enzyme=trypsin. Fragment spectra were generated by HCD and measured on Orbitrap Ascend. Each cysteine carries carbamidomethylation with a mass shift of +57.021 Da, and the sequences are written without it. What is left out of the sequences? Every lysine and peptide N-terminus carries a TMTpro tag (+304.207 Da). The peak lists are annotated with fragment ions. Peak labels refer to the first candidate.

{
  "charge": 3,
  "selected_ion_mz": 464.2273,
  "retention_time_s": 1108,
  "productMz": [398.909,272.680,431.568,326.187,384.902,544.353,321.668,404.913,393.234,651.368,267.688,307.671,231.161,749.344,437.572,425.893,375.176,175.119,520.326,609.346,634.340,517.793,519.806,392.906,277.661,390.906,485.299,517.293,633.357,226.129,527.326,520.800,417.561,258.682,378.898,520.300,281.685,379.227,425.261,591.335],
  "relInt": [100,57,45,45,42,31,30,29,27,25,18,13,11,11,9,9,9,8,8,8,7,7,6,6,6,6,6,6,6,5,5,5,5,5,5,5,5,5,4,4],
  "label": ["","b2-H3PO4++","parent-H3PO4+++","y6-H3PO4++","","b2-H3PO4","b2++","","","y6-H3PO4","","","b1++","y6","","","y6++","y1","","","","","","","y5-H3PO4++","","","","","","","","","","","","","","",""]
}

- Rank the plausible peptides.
  RT[+79.9663]PPGRS[+79.9663]R (prob. 0.99)

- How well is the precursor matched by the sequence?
  We calculate m/z 464.2274, so the error is -0.2 ppm.

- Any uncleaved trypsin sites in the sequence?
  Missed sites: 2, after R1 and R6.